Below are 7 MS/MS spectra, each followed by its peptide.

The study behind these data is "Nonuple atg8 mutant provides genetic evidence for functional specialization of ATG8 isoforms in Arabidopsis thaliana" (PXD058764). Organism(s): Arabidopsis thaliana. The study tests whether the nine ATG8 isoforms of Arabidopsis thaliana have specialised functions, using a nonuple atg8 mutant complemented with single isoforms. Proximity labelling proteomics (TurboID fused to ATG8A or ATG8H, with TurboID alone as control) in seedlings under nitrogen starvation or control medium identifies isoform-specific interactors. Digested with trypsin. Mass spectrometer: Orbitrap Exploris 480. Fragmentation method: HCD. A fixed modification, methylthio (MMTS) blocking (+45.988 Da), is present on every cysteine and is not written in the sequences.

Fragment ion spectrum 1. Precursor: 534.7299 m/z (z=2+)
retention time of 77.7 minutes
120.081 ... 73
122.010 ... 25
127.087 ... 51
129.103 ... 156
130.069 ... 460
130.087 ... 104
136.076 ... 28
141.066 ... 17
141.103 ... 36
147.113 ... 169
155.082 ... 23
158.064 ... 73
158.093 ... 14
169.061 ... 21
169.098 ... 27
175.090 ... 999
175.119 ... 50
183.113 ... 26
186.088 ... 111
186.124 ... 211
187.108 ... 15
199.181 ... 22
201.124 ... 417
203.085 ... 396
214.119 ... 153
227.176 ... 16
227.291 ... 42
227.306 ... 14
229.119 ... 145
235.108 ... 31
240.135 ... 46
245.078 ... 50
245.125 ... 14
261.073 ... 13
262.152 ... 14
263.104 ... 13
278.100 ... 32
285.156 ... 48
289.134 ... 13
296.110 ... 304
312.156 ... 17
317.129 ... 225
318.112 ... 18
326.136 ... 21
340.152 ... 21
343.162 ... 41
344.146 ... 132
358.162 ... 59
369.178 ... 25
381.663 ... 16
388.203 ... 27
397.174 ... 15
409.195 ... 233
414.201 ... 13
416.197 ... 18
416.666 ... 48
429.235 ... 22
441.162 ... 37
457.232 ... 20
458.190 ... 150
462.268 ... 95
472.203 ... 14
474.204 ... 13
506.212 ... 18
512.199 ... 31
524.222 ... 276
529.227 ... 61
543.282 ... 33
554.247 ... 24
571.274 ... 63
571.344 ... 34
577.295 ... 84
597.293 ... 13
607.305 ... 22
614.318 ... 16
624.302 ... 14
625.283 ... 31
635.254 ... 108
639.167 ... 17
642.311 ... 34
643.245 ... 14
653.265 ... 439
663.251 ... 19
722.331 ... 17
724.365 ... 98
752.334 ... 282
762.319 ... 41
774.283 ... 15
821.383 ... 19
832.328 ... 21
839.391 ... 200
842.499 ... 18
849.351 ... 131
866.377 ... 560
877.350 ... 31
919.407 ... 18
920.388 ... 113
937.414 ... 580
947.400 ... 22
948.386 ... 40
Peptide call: MANVEDLCK, 0.99
Mass error: +0.3 ppm; Protein: Probable nucleolar protein 5-2 (NOP5-2, Q9MAB3); Neutral mass: 1067.445 Da
Identified fragments: y1 = 147.11, y2 = 296.11, y3 = 409.20, y4 = 524.22, y5 = 653.27, y6 = 752.33, y7 = 866.38, y8 = 937.41, b2 = 203.09, b3 = 317.13, b4 = 416.20, y1-H2O = 129.10, y1-NH3 = 130.09, y2-H2O = 278.10, y4-H2O = 506.21, y5-H2O = 635.25, y7-NH3 = 849.35, y8-H2O = 919.41, y8-NH3 = 920.39, b6-NH3 = 643.25, a2 = 175.09, a3 = 289.13, a4 = 388.20, int. AN-CO = 158.09, int. AN = 186.09, int. NV-CO = 186.12, int. VE-CO = 201.12, int. NV = 214.12, int. VE = 229.12, int. ED = 245.08, int. ANV = 285.16, int. VED-H2O = 326.14, int. EDL-H2O = 340.15, int. NVE = 343.16, int. VED = 344.15, int. EDL = 358.16, int. ANVE = 414.20, int. VEDL = 457.23, int. NVED = 458.19

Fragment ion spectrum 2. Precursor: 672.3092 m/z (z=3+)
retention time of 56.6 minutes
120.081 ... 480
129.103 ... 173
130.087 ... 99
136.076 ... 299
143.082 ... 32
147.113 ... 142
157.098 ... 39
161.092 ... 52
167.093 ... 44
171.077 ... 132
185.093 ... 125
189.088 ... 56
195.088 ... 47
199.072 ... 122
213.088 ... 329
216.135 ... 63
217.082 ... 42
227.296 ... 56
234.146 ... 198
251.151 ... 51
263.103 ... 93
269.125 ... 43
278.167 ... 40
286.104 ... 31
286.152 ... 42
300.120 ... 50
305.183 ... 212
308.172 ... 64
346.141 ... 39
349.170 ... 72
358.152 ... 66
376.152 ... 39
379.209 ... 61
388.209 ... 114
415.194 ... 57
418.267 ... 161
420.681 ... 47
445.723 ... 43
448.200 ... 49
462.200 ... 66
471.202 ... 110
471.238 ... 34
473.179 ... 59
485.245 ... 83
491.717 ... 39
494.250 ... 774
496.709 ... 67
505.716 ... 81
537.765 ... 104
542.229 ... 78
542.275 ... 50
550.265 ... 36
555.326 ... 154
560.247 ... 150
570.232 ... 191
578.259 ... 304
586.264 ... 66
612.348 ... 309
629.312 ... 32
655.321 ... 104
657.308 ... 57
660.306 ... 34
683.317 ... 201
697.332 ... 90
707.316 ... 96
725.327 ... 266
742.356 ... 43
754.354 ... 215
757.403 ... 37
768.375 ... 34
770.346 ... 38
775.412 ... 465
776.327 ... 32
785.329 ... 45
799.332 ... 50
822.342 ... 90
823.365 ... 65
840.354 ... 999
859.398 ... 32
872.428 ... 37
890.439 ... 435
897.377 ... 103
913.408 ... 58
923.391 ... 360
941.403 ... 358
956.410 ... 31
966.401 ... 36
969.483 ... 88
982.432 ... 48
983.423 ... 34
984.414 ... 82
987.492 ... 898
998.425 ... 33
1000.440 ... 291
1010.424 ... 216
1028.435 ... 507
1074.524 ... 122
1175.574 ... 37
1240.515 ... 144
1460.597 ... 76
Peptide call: EREYFDTSPDYGHLASK, 0.99
Mass error: -0.5 ppm; Neutral mass: 2013.906 Da
Identified fragments: y1 = 147.11, y2 = 234.15, y3 = 305.18, y4 = 418.27, y5 = 555.33, y5^2 = 278.17, y6 = 612.35, y7 = 775.41, y7^2 = 388.21, y8 = 890.44, y8^2 = 445.72, y9 = 987.49, y9^2 = 494.25, y10 = 1074.52, y10^2 = 537.77, y11 = 1175.57, b2 = 286.15, b3 = 415.19, b4 = 578.26, b5 = 725.33, b6 = 840.35, b6^2 = 420.68, b7 = 941.40, b7^2 = 471.20, b8 = 1028.44, b10 = 1240.52, b12 = 1460.60, b13^2 = 799.33, y1-H2O = 129.10, y1-NH3 = 130.09, y2-H2O = 216.14, y7-H2O = 757.40, y8-H2O = 872.43, y9-H2O = 969.48, y9-H2O^2 = 485.25, b2-NH3 = 269.13, b4-H2O = 560.25, b5-H2O = 707.32, b6-H2O = 822.34, b7-H2O = 923.39, b7-H2O^2 = 462.20, b8-H2O = 1010.42, b8-H2O^2 = 505.72, a4 = 550.27, a5 = 697.33, a7 = 913.41, a8 = 1000.44, int. SP-CO = 157.10, int. TS-CO = 161.09, int. GH-CO = 167.09, int. TS-H2O = 171.08, int. SP = 185.09, int. TS = 189.09, int. GH = 195.09, int. DT-H2O = 199.07, int. PD = 213.09, int. DT = 217.08, int. HL = 251.15, int. FD = 263.10, int. SPD = 300.12, int. GHL = 308.17, int. YGH = 358.15, int. PDY = 376.15, int. GHLA = 379.21, int. YGHL = 471.24, int. DYGH = 473.18, int. PDYGH = 570.23, int. PDYGHL = 683.32, imm(F) = 120.08, imm(Y) = 136.08

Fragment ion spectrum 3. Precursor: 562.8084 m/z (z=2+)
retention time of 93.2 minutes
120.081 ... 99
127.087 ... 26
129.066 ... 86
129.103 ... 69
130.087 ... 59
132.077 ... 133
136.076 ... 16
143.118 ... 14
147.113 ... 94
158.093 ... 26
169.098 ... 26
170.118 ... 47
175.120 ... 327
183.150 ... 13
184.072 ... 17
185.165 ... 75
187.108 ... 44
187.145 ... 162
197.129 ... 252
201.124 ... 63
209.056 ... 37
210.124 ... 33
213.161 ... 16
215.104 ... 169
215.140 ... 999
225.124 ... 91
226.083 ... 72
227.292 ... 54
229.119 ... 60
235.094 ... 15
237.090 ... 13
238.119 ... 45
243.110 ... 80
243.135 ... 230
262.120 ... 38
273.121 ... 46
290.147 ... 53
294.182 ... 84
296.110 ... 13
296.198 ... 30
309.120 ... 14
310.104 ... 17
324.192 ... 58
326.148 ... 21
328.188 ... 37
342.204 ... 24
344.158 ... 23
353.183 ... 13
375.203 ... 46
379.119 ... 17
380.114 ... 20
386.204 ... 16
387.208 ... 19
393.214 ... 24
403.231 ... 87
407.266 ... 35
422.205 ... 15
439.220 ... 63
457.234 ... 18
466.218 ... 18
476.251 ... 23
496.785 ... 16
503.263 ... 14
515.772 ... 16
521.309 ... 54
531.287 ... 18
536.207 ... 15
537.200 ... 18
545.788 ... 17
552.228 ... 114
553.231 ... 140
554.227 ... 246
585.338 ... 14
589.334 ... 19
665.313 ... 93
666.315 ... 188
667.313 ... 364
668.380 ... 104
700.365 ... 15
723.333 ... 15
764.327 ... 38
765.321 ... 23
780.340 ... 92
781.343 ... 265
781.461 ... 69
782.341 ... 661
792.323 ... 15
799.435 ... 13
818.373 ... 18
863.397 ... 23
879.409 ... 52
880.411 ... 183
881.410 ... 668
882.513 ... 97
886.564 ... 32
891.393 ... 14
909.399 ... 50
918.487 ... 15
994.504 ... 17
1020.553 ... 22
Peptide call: NQTLFNLFK, 0.90
Mass error: -0.3 ppm; Neutral mass: 1123.602 Da
Identified fragments: y1 = 147.11, y2 = 294.18, y3 = 407.27, y4 = 521.31, y5 = 668.38, y6 = 781.46, y7 = 882.51, b2 = 243.11, b3 = 344.16, y1-H2O = 129.10, y1-NH3 = 130.09, y8-H2O^2 = 496.79, b2-NH3 = 226.08, b3-H2O = 326.15, imm(F) = 120.08

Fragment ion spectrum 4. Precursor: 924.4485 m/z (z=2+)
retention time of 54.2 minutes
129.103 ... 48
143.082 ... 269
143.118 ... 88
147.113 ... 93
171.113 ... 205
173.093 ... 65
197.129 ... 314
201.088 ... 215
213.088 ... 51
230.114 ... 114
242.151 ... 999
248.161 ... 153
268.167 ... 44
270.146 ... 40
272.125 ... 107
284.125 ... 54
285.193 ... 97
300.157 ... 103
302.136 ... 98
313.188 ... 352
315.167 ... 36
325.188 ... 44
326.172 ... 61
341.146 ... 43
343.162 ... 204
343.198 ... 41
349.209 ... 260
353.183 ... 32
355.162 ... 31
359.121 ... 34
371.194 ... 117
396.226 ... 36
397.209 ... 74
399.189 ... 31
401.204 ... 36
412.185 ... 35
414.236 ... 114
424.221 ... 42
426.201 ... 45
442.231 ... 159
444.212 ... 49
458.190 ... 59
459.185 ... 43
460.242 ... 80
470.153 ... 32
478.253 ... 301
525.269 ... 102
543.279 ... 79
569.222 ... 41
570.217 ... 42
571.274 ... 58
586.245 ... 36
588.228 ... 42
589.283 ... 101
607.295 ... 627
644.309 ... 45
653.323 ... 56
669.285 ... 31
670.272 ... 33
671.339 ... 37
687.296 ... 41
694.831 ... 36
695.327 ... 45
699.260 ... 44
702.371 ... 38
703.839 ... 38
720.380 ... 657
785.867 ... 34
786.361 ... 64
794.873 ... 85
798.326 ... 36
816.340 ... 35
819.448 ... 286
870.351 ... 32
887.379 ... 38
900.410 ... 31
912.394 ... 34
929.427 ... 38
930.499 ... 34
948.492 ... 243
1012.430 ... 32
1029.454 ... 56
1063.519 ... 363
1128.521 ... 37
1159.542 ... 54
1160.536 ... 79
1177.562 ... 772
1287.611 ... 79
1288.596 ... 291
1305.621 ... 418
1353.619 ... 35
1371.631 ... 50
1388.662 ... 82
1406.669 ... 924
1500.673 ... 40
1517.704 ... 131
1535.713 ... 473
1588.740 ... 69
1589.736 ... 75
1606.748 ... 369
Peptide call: AAVAETQNDEVIEETTK, 0.99
Mass error: +1.5 ppm; Neutral mass: 1846.882 Da
Identified fragments: y1 = 147.11, y2 = 248.16, y3 = 349.21, y4 = 478.25, y5 = 607.30, y6 = 720.38, y7 = 819.45, y8 = 948.49, y9 = 1063.52, y10 = 1177.56, y10^2 = 589.28, y11 = 1305.62, y12 = 1406.67, y12^2 = 703.84, y13 = 1535.71, y14 = 1606.75, b2 = 143.08, b3 = 242.15, b4 = 313.19, b5 = 442.23, b6 = 543.28, b7 = 671.34, b9 = 900.41, b10 = 1029.45, b11 = 1128.52, y1-H2O = 129.10, y4-H2O = 460.24, y6-H2O = 702.37, y10-H2O = 1159.54, y10-NH3 = 1160.54, y11-H2O = 1287.61, y11-NH3 = 1288.60, y11-H2O^2 = 644.31, y12-H2O = 1388.66, y12-H2O^2 = 694.83, y12-NH3^2 = 695.33, y13-H2O = 1517.70, y14-H2O = 1588.74, y14-NH3 = 1589.74, y14-H2O^2 = 794.87, b5-H2O = 424.22, b6-H2O = 525.27, b10-NH3 = 1012.43, b13-NH3 = 1353.62, a4 = 285.19, a5 = 414.24, int. AV-CO = 143.12, int. AV = 171.11, int. AE-CO = 173.09, int. AE = 201.09, int. TQ = 230.11, int. AET-H2O = 284.13, int. VAE = 300.16, int. AET = 302.14, int. NDE = 359.12, int. AVAE = 371.19, int. VAET = 401.20, int. NDEV = 458.19, int. TQND = 459.19

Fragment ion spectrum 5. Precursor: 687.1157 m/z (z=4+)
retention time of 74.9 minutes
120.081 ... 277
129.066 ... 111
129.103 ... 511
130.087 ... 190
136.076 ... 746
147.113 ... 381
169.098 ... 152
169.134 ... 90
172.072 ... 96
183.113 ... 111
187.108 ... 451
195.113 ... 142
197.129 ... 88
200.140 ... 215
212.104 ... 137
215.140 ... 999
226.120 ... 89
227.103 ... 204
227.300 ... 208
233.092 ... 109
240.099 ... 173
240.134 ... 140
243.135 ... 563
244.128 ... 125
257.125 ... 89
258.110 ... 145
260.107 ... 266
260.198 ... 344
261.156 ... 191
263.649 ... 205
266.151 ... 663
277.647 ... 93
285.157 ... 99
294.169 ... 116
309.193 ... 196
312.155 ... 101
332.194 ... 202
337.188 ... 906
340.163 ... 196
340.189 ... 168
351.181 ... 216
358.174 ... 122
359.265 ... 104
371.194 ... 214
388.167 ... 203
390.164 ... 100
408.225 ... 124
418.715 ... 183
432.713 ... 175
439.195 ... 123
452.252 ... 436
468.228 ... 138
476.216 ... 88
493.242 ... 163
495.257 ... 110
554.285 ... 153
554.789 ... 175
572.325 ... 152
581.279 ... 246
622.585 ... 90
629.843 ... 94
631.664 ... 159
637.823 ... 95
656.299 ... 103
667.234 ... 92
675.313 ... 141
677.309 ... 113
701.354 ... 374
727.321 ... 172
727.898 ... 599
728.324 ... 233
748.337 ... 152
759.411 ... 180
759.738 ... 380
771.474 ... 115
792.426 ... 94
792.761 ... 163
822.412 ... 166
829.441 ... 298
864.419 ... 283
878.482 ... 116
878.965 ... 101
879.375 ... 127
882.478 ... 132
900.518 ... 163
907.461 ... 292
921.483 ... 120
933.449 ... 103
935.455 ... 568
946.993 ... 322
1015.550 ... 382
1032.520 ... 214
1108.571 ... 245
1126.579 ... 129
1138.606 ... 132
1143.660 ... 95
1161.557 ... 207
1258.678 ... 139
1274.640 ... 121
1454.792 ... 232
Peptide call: LEQVGNLVHDSVPVDKDEANNLVIK, 0.99
Mass error: -0.3 ppm; Neutral mass: 2744.434 Da
Identified fragments: y1 = 147.11, y2 = 260.20, y3 = 359.27, y7 = 771.47, y8 = 900.52, y9 = 1015.55, y10^2 = 572.33, y11 = 1258.68, y11^2 = 629.84, y13 = 1454.79, y13^2 = 727.90, y17^2 = 946.99, y17^3 = 631.66, y21^2 = 1138.61, y22^3 = 792.43, b2 = 243.14, b3 = 371.19, y1-H2O = 129.10, y1-NH3 = 130.09, b4-H2O = 452.25, b12-NH3 = 1274.64, b12-NH3^2 = 637.82, a2 = 215.14, int. QVG = 285.16, int. PVD = 312.16, int. VHDS = 439.20, y22^3+i = 792.76

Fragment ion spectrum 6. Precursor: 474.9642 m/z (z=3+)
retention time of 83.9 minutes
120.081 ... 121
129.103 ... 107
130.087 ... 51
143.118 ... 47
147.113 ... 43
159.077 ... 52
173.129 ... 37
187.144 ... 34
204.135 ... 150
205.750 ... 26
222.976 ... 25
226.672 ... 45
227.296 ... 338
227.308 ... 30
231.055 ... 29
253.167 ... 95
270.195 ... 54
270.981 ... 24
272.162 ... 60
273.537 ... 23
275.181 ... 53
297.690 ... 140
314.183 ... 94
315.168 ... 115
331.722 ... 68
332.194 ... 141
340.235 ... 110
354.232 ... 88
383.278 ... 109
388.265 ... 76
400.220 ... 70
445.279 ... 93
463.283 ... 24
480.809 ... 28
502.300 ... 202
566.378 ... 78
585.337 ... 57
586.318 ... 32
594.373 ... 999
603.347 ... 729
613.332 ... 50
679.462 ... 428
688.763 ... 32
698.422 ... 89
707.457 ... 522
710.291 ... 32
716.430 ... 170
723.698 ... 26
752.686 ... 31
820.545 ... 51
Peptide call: LRLPNILTGLQGK, 0.99
Mass error: -0.7 ppm; Neutral mass: 1421.871 Da
Identified fragments: y1 = 147.11, y2 = 204.14, y3 = 332.19, y4 = 445.28, y5 = 502.30, y6 = 603.35, y7 = 716.43, b2 = 270.20, b3 = 383.28, b5 = 594.37, b5^2 = 297.69, b6 = 707.46, b6^2 = 354.23, b7 = 820.55, y1-H2O = 129.10, y1-NH3 = 130.09, y3-H2O = 314.18, y3-NH3 = 315.17, y6-H2O = 585.34, y6-NH3 = 586.32, y7-H2O = 698.42, y9-H2O^2 = 463.28, b2-NH3 = 253.17, b9-H2O^2 = 480.81, a5 = 566.38, a6 = 679.46, int. TG = 159.08, int. LTG = 272.16, int. TGLQ = 400.22

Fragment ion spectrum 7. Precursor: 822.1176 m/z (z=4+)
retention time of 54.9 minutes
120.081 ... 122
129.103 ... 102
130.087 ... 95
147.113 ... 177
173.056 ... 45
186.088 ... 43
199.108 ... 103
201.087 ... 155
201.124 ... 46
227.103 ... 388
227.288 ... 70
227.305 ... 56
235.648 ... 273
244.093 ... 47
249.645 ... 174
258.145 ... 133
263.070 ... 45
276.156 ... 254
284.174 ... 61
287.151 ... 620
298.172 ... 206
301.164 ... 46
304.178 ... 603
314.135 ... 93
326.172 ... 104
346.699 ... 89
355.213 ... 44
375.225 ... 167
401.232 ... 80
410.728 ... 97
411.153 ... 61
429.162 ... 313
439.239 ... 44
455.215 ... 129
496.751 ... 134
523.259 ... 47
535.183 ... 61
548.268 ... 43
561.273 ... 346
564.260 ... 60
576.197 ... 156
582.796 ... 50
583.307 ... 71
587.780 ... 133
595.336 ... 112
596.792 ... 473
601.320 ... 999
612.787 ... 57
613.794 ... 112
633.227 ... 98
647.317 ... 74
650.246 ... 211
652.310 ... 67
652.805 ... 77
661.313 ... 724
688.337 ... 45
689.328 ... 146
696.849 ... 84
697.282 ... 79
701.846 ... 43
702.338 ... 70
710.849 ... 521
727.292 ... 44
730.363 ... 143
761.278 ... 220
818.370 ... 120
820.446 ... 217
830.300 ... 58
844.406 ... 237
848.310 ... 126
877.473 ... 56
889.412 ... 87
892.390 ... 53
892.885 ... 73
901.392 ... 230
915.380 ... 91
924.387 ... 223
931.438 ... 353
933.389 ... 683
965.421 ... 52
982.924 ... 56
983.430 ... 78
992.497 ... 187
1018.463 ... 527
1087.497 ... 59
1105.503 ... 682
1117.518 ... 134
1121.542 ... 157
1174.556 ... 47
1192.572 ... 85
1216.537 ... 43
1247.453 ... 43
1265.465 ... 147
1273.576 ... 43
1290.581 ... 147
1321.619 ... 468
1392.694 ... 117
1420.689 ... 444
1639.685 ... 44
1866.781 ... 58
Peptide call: FRPPPPQGDEAEVPESDM[Oxidation]GQSSSNEPEVEK, 0.99
Mass error: -0.1 ppm; Protein: Hsp70-Hsp90 organizing protein 1 (HOP1, Q9LNB6); Neutral mass: 3284.441 Da
Identified fragments: y1 = 147.11, y2 = 276.16, y3 = 375.23, y5 = 601.32, y5^2 = 301.16, y6 = 730.36, y7 = 844.41, y8 = 931.44, y9 = 1018.46, y10 = 1105.50, y12 = 1290.58, y15 = 1639.69, y17^2 = 933.39, y18^2 = 982.92, b2 = 304.18, b3 = 401.23, b4^2 = 249.65, b5 = 595.34, b5^2 = 298.17, b6^2 = 346.70, b7 = 820.45, b7^2 = 410.73, b8 = 877.47, b8^2 = 439.24, b9 = 992.50, b9^2 = 496.75, b10 = 1121.54, b10^2 = 561.27, b11 = 1192.57, b11^2 = 596.79, b12 = 1321.62, b12^2 = 661.31, b13 = 1420.69, b13^2 = 710.85, y1-H2O = 129.10, y1-NH3 = 130.09, y2-H2O = 258.15, y5-H2O = 583.31, y10-H2O = 1087.50, y11-NH3 = 1216.54, y17-CH4SO^2 = 901.39, y17-H2O^2 = 924.39, b2-NH3 = 287.15, b11-H2O = 1174.56, b12-H2O^2 = 652.31, b12-NH3^2 = 652.81, b13-H2O^2 = 701.85, b13-NH3^2 = 702.34, a13 = 1392.69, int. GD = 173.06, int. QG = 186.09, int. PE-CO = 199.11, int. EA = 201.09, int. PE = 227.10, int. NE = 244.09, int. DM[Oxidation] = 263.07, int. PES = 314.14, int. EVP = 326.17, int. PESD = 429.16, int. EVPE = 455.22, int. PESDM[Oxidation] = 576.20, imm(F) = 120.08, y18^2+i = 983.43